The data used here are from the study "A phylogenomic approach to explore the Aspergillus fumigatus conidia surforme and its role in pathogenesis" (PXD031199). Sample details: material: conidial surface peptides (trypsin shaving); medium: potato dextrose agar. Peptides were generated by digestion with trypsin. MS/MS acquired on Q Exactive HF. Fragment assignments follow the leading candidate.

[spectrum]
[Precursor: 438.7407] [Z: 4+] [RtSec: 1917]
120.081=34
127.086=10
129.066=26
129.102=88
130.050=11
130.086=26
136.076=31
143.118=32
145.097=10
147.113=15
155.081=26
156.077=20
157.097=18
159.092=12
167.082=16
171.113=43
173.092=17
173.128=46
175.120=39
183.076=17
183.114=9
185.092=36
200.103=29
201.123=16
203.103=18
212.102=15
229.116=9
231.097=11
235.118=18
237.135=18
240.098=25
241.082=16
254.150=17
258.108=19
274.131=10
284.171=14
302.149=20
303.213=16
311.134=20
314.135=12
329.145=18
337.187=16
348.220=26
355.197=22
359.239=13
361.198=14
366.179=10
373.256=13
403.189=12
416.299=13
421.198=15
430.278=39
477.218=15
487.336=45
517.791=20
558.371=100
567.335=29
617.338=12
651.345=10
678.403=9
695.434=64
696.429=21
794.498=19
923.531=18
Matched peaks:
y1 +K: 147.113
y2 +R: 303.213
y3 +I: 416.299
y4 +A: 487.336
y5 +A: 558.371
y6 +H: 695.434
y6++: 348.220
y7 +V: 794.498
y8 +E: 923.531
b2 +VA: 171.113
y1-H2O: 129.102
y1-NH3: 130.086
y6-NH3: 678.403
y9-NH3++: 517.791
y11-NH3++: 617.338
b3-H2O: 254.150
b4-H2O: 355.197
a2: 143.118
internal EQA-H2O: 311.134
internal EQA: 329.145
internal EVH: 366.179
Candidate sequences: {"VATTEQAQEVHAAIRK": "firm, 99%"}
Modifications: none; Chemical formula: C74H126N24O25; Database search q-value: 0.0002; Precursor neutral mass: 1750.934 Da; Residues whose order the peaks leave open: V1-A2, T3-Q8